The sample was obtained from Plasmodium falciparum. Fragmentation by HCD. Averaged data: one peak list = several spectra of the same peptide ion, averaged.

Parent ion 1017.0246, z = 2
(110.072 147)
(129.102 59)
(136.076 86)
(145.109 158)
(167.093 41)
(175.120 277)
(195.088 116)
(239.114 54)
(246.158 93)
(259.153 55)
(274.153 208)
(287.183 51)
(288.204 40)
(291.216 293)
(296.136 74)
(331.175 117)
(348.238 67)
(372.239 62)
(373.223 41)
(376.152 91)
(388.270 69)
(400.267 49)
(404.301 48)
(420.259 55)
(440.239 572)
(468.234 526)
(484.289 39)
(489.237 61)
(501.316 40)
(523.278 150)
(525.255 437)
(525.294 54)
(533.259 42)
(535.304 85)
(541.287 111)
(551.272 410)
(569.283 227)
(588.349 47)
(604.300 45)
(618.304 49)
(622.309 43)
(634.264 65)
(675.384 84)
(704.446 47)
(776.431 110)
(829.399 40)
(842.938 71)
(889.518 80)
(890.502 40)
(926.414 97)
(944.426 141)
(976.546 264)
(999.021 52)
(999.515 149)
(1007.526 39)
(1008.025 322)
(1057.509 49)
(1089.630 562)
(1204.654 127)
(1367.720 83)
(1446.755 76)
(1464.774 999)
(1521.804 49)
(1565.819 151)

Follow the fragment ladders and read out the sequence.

Taking the precursor at m/z 1017.0246 with its charge of 2+, we get a neutral mass of 2032.035 Da.

y ladder, read from the C-terminal end, beginning with water plus a proton (19.018):
y1 175.120: +156.102 = R
y2 288.204: +113.084 = L/I
y4 501.316: +213.112 = a gap that could be G + R, or N + V
y5 588.349: +87.033 = S
y6 675.384: +87.035 = S
y7 776.431: +101.047 = T
y8 889.518: +113.087 = L/I
y9 976.546: +87.028 = S
y10 1089.630: +113.084 = L/I
y11 1204.654: +115.024 = D
y12 1367.720: +163.066 = Y
y13 1464.774: +97.054 = P
y14 1565.819: +101.045 = T
The gap from the last y ion to the whole peptide (MH+) is 467.22, which corresponds to a gap that could be H + W, after taking off the terminal +144.10

b series read N-terminus first; origin at a proton (1.007):
b1 274.153: +273.146 = E with the terminal +144.10
b2 331.175: +57.022 = G
b3 468.234: +137.059 = H
b4 569.283: +101.049 = T
b6 829.399: +260.116 = a gap that could be L/I + M(+15.99), or P + Y
b7 944.426: +115.027 = D
b8 1057.509: +113.083 = L/I

These steps get as far as (+144.10)-EGHTPYDLSLTSS[213.112 Da]LR, leaving the gaps open. Read L as L or I.

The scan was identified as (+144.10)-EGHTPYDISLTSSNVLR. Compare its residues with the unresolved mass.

- NV: calculated 213.111, observed 213.112
The peptide's calculated mass is 2032.035 Da.

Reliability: confident
Peak annotations:
1464.774: y13
440.239: a3
1089.630: y10
468.234: b3
551.272: b4-H2O
1008.025: precursor-H2O(2+)
175.120: y1
976.546: y9
569.283: b4
274.153: b1
145.109: tag ion
1565.819: y14
110.072: imm(H)
944.426: b7
1204.654: y11
331.175: b2
195.088: internal GH
541.287: a4
776.431: y7
926.414: b7-H2O
246.158: a1
376.152: internal PYD
136.076: imm(Y)
675.384: y6
1367.720: y12
889.518: y8
1446.755: y13-H2O
296.136: internal GHT
842.938: y15-H2O(2+)
489.237: internal PYDI
239.114: internal HT
1057.509: b8
588.349: y5
167.093: internal GH-CO
829.399: b6
501.316: y4
288.204: y2
484.289: y4-NH3